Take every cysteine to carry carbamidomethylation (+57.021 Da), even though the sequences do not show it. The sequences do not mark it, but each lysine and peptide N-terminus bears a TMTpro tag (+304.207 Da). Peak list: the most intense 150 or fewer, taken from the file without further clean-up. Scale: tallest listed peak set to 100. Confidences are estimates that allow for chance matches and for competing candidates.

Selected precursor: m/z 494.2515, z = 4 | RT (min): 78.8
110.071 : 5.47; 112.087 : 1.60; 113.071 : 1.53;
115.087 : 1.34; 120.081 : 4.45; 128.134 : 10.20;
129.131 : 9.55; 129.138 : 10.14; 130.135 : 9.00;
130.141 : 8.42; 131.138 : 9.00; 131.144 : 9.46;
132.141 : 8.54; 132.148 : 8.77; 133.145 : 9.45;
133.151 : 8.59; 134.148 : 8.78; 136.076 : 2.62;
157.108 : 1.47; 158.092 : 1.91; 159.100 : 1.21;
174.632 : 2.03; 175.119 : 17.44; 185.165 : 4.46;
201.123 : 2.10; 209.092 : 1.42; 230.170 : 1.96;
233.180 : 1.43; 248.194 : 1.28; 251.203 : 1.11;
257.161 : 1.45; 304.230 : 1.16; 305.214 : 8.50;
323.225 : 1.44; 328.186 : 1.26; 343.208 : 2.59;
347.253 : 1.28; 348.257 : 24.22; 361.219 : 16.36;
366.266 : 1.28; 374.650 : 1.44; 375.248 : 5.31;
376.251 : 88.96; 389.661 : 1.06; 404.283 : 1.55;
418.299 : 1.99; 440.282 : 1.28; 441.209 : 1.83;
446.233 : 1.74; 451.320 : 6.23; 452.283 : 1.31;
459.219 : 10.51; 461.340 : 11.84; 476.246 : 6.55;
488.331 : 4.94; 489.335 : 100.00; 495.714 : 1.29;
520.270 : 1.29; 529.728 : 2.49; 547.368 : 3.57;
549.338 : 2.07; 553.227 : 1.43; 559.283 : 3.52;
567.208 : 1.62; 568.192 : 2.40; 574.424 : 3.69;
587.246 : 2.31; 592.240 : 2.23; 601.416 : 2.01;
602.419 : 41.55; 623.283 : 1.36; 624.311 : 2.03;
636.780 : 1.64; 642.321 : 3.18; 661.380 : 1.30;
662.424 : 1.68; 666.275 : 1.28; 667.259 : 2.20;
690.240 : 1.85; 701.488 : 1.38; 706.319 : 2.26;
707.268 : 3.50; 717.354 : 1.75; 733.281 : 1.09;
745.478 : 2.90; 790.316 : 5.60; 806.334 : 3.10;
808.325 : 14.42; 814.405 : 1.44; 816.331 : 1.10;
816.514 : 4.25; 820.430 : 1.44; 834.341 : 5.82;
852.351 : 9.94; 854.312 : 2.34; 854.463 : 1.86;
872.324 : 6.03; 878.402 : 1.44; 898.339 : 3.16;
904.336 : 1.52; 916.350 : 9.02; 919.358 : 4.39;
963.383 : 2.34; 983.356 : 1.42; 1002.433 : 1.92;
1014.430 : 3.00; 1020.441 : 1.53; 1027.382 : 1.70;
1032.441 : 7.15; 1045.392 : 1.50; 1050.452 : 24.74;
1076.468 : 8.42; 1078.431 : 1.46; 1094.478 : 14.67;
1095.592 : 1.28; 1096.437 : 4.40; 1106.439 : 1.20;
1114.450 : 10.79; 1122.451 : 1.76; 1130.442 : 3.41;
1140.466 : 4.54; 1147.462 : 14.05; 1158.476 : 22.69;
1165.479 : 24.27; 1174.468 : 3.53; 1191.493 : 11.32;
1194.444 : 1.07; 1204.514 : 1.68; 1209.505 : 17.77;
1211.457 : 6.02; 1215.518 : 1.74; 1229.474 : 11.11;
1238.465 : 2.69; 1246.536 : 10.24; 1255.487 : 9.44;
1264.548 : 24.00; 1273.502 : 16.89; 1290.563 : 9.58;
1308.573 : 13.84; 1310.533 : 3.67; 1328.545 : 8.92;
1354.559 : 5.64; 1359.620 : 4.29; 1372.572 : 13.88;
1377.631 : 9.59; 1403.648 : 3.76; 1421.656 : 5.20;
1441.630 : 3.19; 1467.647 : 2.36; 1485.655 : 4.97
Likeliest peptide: AILVDLEPGTM[Oxidation]DSVR and a calcium ion in place of two protons (+37.947 Da), position not fixed by the fragments [70%] / AILVDLEP[Oxidation]GTMDSVR with a calcium ion in place of two protons (+37.947 Da) (unlocalised) [20%]
The doubt is over which residue is modified.
Observed mass: 1972.977 Da
Ion assignments (top candidate):
  112.09 imm. R-NH3
  128.13 reporter
  129.13 reporter
  129.14 reporter
  130.14 reporter
  130.14 reporter
  131.14 reporter
  131.14 reporter
  132.14 reporter
  132.15 reporter
  133.15 reporter
  133.15 reporter
  134.15 reporter
  157.11 y1-H2O
  158.09 y1-NH3
  175.12 y1
  257.16 y2-NH3
  305.21 intact tag
  328.19 int(LVD)
  343.21 y3-H2O
  348.26 a1
  361.22 y3
  376.25 b1
  459.22 y4-NH3
  461.34 a2
  476.25 y4
  489.34 b2
  559.28 y5-CH4SO
  574.42 a3
  602.42 b3
  623.28 y5
  701.49 b4
  706.32 y6-H2O
  717.35 y7-CH4SO
  814.41 y8-CH4SO
  816.51 b5
  878.40 y8
  1027.38 y9-H2O
  1045.39 y9
  1094.48 y10-CH4SO
  1140.47 y10-H2O
  1158.48 y10
  1209.51 y11-CH4SO
  1255.49 y11-H2O
  1273.50 y11
  1308.57 y12-CH4SO
  1354.56 y12-H2O
  1372.57 y12
  1421.66 y13-CH4SO
  1467.65 y13-H2O
  1485.66 y13

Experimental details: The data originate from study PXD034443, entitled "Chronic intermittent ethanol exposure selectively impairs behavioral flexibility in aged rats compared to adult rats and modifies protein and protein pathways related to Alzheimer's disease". Sample origin: Rattus norvegicus. Sample conditions: material: hippocampus; time: aged (70 weeks old at start); tmt mix: ethanol gavage and water gavage rats; fraction: 24. Protein digestion was performed with trypsin. Run on Q Exactive HF.